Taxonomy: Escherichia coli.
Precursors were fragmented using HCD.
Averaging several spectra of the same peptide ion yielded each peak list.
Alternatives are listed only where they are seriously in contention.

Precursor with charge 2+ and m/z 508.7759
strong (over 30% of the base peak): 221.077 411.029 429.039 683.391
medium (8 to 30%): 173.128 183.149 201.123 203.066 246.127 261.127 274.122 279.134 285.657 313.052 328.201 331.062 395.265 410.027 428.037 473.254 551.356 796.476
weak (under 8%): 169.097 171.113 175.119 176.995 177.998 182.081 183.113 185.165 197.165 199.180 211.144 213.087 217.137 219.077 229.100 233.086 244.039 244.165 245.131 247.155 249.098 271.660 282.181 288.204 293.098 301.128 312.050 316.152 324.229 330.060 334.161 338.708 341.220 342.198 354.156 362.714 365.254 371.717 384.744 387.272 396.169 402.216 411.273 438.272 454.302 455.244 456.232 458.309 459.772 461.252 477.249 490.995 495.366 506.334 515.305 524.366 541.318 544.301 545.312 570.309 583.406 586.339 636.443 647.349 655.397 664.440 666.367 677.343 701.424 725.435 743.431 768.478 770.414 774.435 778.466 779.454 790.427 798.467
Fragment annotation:
y2 221.077
y3 334.161
y5 544.301
y7 743.431
b2 274.122
b3 402.216
b4 473.254
b5 570.309
b5 2+ 285.657
b6 683.391
b6 2+ 342.198
b7 796.476
y2-H2O 203.066
y3-H2O 316.152
b4-H2O 455.244
b4-NH3 456.232
b6-NH3 666.367
b7-H2O 778.466
b7-NH3 779.454
a2 246.127
a6 655.397
a7 768.478
int API 282.181
int PIL 324.229
int APIL 395.265
Ranked matches: {"C[Carbamidomethyl]LKAPILSD": 0.99}
Calculated monoisotopic mass: 1015.5372 Da